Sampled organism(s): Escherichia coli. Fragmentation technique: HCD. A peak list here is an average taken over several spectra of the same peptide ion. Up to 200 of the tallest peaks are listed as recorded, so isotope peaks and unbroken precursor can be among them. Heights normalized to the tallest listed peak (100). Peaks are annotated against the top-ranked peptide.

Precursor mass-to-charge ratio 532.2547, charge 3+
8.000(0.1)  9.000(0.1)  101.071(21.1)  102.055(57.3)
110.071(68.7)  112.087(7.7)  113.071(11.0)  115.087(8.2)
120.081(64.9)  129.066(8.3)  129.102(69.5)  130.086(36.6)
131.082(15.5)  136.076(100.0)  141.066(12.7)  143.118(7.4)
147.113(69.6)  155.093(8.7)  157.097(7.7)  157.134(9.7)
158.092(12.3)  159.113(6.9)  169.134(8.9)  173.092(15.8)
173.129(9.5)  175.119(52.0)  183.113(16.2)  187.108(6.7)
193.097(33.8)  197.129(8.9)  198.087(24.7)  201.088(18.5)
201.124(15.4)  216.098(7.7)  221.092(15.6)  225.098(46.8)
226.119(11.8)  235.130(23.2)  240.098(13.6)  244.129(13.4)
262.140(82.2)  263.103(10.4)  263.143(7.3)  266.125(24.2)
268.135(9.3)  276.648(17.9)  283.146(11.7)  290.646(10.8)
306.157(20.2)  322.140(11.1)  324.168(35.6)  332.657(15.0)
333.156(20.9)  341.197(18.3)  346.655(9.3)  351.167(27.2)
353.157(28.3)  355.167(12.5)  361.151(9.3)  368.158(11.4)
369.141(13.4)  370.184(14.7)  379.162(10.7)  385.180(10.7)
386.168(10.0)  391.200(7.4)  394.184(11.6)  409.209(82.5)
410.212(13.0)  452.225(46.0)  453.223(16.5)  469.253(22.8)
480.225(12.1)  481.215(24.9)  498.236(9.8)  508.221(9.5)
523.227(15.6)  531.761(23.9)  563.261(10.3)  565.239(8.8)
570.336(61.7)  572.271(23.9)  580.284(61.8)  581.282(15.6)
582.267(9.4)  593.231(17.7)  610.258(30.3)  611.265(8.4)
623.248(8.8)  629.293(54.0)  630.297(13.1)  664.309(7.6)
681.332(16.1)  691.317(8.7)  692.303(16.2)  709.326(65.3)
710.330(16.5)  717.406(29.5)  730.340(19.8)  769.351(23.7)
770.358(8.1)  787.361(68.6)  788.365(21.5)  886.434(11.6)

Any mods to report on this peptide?
No modification to report.

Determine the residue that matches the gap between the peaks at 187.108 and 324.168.
With a residue mass of 137.059, histidine (H) matches the gap of 137.060.

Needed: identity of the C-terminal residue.
Lysine [K].

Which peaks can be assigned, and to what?
y1 147.113 | y2 262.140 | y3 409.209 | y4 572.271 | y5 629.293 | y6 730.340 | y7 787.361 | y7²⁺ 394.184 | y8 886.434 | b2 187.108 | b3 324.168 | b4 452.225 | b5 580.284 | b5²⁺ 290.646 | b6 709.326 | b6²⁺ 355.167 | y1-H2O 129.102 | y1-NH3 130.086 | y2-H2O 244.129 | y3-H2O 391.200 | y7-H2O 769.351 | y7-H2O²⁺ 385.180 | b3-H2O 306.157 | b5-NH3 563.261 | b6-H2O 691.317 | b6-NH3 692.303 | b6-NH3²⁺ 346.655 | a2 159.113 | a6 681.332 | internal-VG 157.097 | internal-GY-CO 193.097 | internal-GTG-H2O 198.087 | internal-GTG 216.098 | internal-GY 221.092 | internal-SH 225.098 | internal-FD 263.103 | internal-HQ 266.125 | internal-TGY 322.140 | internal-SHQ 353.157 | internal-GYF 368.158 | internal-GTGY 379.162 | internal-QQE 386.168 | internal-SHQQ 481.215 | internal-HQQE 523.227 | immonium Q 101.071 | immonium E 102.055 | immonium H 110.071 | immonium F 120.081 | immonium Y 136.076 | y2 isotope 263.143 | y3 isotope 410.212 | b4 isotope 453.223 | b5 isotope 581.282 | y5 isotope 630.297 | b6 isotope 710.330 | y7-H2O isotope 770.358 | y7 isotope 788.365

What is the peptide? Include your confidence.
VSHQQEVGTGYFDK (0.99)